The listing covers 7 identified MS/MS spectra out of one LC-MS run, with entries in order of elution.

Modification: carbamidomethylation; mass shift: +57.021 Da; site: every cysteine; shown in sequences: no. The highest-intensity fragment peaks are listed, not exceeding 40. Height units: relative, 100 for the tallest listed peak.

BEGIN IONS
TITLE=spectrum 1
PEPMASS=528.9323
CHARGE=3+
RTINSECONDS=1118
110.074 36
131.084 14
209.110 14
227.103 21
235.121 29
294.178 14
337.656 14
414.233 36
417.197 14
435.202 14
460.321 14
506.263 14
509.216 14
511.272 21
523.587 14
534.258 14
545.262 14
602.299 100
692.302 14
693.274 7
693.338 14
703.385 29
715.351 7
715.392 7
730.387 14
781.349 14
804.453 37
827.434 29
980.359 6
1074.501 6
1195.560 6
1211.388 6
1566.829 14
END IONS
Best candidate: HPAESTSATNESILK (90%)
Marked peaks:
* 110.074 = H immonium
* 235.121 = b2
* 417.197 = b4-H2O
* 435.202 = b4
* 460.321 = y4
* 692.302 = b7-H2O
* 715.351 = y14-H2O++
* 781.349 = b8
* 804.453 = y7

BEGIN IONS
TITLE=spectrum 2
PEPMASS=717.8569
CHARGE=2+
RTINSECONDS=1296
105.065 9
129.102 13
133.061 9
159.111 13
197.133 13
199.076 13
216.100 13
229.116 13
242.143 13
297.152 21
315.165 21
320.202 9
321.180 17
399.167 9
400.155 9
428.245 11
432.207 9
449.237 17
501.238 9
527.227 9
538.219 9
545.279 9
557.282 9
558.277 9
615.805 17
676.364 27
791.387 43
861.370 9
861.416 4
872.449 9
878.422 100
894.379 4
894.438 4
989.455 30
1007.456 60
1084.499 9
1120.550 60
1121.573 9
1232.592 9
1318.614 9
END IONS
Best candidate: VSQLESDLNQSSK (99%)
Marked peaks:
* 129.102 = y1-H2O
* 159.111 = a2
* 216.100 = SQ internal
* 229.116 = DL internal
* 297.152 = b3-H2O
* 315.165 = b3
* 321.180 = y3
* 428.245 = b4
* 432.207 = y4-NH3
* 449.237 = y4
* 545.279 = y5-H2O
* 557.282 = b5
* 615.805 = y11-H2O++
* 676.364 = y6
* 791.387 = y7
* 872.449 = b8
* 878.422 = y8
* 989.455 = y9-H2O
* 1007.456 = y9
* 1120.550 = y10
* 1318.614 = y12-NH3

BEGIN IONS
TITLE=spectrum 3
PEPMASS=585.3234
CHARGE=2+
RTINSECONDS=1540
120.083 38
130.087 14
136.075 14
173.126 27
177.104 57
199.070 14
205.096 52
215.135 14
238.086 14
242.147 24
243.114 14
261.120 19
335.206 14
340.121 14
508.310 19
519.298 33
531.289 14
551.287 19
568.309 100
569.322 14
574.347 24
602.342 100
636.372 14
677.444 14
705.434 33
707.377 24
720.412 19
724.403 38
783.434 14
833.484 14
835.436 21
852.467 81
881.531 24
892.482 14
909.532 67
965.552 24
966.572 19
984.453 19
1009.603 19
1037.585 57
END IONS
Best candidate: GFLQRPPLQN (99%)
Marked peaks:
* 120.083 = F immonium
* 177.104 = a2
* 205.096 = b2
* 242.147 = LQ internal
* 261.120 = y2
* 519.298 = b9++
* 551.287 = y5-NH3
* 568.309 = y5
* 574.347 = a5
* 602.342 = b5
* 707.377 = y6-NH3
* 724.403 = y6
* 835.436 = y7-NH3
* 852.467 = y7
* 881.531 = a8
* 909.532 = b8
* 965.552 = y8
* 1037.585 = b9

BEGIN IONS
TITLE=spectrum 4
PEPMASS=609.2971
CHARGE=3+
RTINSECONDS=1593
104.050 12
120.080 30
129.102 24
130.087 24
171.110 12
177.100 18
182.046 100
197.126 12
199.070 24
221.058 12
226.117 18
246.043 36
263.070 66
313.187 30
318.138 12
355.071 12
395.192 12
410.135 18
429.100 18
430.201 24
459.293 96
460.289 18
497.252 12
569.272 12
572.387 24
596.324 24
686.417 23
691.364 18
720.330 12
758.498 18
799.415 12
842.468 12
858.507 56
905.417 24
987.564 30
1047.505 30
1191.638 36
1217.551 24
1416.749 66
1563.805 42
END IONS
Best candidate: DM[Oxidation]FPQGFETANLPSKK (99%)
Marked peaks:
* 120.080 = F immonium
* 129.102 = y1-H2O
* 130.087 = y1-NH3
* 199.070 = b2-CH4SO
* 226.117 = PQ internal
* 263.070 = b2
* 313.187 = PSK internal
* 410.135 = b3
* 459.293 = y4
* 596.324 = y11++
* 686.417 = y6
* 858.507 = y8
* 1191.638 = y11
* 1416.749 = y13
* 1563.805 = y14

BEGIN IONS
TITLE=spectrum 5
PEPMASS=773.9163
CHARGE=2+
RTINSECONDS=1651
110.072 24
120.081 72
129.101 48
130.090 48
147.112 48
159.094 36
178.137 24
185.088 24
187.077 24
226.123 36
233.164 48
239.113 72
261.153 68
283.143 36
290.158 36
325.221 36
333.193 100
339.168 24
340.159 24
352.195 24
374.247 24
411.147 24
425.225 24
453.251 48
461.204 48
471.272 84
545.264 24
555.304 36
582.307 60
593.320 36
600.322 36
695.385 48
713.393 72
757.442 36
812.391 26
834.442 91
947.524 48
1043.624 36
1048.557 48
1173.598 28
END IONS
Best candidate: FITHTIPFSEINK (99%)
Marked peaks:
* 110.072 = H immonium
* 120.081 = F immonium
* 129.101 = y1-H2O
* 147.112 = y1
* 233.164 = a2
* 239.113 = TH internal
* 261.153 = y2
* 461.204 = PFSE internal
* 582.307 = b5-H2O
* 593.320 = y10++
* 600.322 = b5
* 695.385 = b6-H2O
* 713.393 = b6
* 834.442 = y7
* 947.524 = y8
* 1048.557 = y9
* 1173.598 = b10

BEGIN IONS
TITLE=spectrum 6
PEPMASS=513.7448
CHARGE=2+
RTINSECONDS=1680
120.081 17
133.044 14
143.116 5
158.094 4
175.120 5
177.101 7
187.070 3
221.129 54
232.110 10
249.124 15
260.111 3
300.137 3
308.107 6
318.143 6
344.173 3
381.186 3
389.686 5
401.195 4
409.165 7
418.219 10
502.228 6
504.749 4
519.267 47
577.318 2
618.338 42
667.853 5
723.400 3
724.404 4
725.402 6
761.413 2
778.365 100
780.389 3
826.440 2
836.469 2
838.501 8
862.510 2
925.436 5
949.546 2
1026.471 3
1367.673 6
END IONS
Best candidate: TFCVTGWR (99%)
Marked peaks:
* 120.081 = F immonium
* 133.044 = C(cam) immonium
* 158.094 = y1-NH3
* 175.120 = y1
* 221.129 = a2
* 249.124 = b2
* 308.107 = FC internal
* 344.173 = y2-NH3
* 389.686 = y6++
* 401.195 = y3-NH3
* 418.219 = y3
* 519.267 = y4
* 618.338 = y5
* 778.365 = y6
* 925.436 = y7

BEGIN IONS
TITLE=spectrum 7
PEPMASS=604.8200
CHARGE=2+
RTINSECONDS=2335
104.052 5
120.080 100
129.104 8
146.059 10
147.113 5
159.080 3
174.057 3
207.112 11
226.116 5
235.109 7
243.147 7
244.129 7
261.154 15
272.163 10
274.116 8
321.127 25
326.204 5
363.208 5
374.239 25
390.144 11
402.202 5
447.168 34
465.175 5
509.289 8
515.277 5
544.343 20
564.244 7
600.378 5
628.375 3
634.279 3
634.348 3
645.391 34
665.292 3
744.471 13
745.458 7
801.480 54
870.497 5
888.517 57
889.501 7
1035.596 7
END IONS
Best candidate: [Acetyl]-MFSGVTGILNK (99%)
Marked peaks:
* 104.052 = M immonium
* 120.080 = F immonium
* 147.113 = y1
* 174.057 = b1
* 207.112 = FS-CO internal
* 235.109 = FS internal
* 244.129 = y2-NH3
* 261.154 = y2
* 321.127 = b2
* 374.239 = y3
* 390.144 = b3-H2O
* 447.168 = b4-H2O
* 465.175 = b4
* 509.289 = y10-H2O++
* 544.343 = y5
* 564.244 = b5
* 628.375 = y6-NH3
* 645.391 = y6
* 665.292 = b6
* 744.471 = y7
* 801.480 = y8
* 870.497 = y9-H2O
* 888.517 = y9
* 1035.596 = y10

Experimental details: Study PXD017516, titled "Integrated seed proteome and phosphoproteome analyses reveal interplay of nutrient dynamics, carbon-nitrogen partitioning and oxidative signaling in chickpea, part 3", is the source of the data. The sample under study is from Cicer arietinum. Conditions of this sample: material: seed; extract: TiO2 phosphopeptide enrichment. Digest: trypsin. MS used: TripleTOF 6600.